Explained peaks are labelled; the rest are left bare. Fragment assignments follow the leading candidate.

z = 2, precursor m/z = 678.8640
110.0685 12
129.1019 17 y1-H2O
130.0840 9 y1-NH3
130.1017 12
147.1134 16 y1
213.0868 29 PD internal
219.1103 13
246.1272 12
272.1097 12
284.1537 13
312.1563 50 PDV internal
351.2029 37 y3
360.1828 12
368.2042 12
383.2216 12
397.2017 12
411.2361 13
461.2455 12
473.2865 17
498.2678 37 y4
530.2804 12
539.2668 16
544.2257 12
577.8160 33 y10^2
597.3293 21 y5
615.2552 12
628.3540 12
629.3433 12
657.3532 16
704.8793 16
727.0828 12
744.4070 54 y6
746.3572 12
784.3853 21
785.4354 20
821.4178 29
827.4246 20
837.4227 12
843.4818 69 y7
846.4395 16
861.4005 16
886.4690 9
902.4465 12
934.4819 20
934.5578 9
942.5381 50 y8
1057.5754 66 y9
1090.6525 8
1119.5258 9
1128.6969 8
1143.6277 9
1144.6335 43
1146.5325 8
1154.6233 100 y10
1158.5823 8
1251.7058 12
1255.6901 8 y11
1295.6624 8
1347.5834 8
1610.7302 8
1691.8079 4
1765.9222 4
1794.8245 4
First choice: TTPDVVFVFGFK [99%]
Calculated mass: 1355.7125 Da | Mass error: +0.7 ppm | Share of listed intensity explained: 49% | Bond coverage: 10 of 11 | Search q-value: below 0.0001 | Precursor neutral mass: 1355.713 Da | Order not shown by the fragments: G10-F11

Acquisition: Sample origin: Cyprinus carpio. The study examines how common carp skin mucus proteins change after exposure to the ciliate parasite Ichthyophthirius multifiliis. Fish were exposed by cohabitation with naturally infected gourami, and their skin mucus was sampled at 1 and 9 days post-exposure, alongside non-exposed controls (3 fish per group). Sample details: material: skin mucus; treatment: Ichthyophthirius multifiliis exposure by cohabitation; time: 1 day post-exposure; group: exposed 1 day. Enzyme: trypsin. The measurements were made on TripleTOF 5600.